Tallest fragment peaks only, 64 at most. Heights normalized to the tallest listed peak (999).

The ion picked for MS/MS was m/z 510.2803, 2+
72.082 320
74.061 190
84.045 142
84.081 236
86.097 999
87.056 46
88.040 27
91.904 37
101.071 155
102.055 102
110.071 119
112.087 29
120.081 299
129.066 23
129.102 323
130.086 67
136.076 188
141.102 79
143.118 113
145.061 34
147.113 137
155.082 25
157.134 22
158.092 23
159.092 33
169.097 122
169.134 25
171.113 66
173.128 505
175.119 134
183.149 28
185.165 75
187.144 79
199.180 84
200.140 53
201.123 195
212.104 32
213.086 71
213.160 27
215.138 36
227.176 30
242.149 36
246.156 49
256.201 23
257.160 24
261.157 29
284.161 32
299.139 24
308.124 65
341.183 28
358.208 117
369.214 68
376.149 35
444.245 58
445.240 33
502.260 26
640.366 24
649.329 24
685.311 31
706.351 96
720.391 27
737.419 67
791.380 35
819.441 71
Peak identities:
| m/z | ion |
|---|---|
| 147.113 | y1 |
| 261.157 | y2 |
| 358.208 | y3 |
| 445.240 | y4 |
| 502.260 | y5 |
| 649.329 | y6 |
| 706.351 | y7 |
| 819.441 | y8 |
| 201.123 | b2 |
| 129.102 | y1-H2O |
| 130.086 | y1-NH3 |
| 341.183 | y3-NH3 |
| 74.061 | a1 |
| 173.128 | a2 |
| 143.118 | int IG-CO |
| 145.061 | int GS |
| 171.113 | int IG |
| 185.165 | int VI-CO |
| 212.104 | int PN |
| 213.160 | int VI |
| 72.082 | immonium V |
| 84.081 | immonium K-NH3 |
| 86.097 | immonium L/I |
| 87.056 | immonium N |
| 120.081 | immonium F |
Assignment: TVIGFGSPNK
ID confidence: high, 99%
PTMs: none
Precursor mass error: +1.3 ppm
Bonds covered: 8 of 9
Residues the ladder does not order: T1-V2

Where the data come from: Proteolysis was carried out with trypsin. Data were collected with HCD fragmentation on Q Exactive HF.